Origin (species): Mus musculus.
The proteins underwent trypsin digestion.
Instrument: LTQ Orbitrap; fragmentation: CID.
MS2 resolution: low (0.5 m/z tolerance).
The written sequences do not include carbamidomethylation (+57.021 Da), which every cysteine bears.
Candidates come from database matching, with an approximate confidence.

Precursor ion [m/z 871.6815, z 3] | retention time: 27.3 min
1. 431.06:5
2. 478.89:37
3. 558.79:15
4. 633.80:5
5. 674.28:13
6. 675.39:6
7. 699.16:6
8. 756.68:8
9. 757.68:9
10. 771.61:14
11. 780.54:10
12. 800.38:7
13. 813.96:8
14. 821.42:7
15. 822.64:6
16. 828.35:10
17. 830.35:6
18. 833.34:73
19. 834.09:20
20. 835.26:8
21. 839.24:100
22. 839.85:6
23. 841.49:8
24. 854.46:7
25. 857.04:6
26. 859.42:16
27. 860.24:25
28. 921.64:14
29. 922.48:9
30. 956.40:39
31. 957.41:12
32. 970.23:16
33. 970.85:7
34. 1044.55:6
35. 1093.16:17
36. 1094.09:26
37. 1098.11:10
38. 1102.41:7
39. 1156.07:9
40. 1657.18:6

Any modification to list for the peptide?
Yes. To report: phosphorylation on S12.

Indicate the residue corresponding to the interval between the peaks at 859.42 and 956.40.
The spacing comes out at 96.98. That corresponds to proline (P), residue mass 97.05.

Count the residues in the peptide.
Peptide length = 22 residues.

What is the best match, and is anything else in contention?
VKAEPMDTDDNS[Phospho]NCPGQNEQQR [98%]

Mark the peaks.
431.06: y3
478.89: y8(2+)
558.79: y9(2+)
674.28: y5
675.39: y5 iso1
699.16: y11(2+)
756.68: y12(2+)
780.54: b14-H3PO4(2+)
813.96: y13(2+)
839.24: precursor-H3PO4(3+)
841.49: y7-H2O
854.46: b8-H2O
859.42: y7
921.64: b17-H3PO4(2+) or y15(2+)
956.40: y8
957.41: y8 iso1
1044.55: y18-H3PO4(2+)
1093.16: y18(2+)
1102.41: b10
1156.07: b20(2+)

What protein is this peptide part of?
Mediator of RNA polymerase II transcription subunit 7 (Med7, Q9CZB6), residues 184 to 205.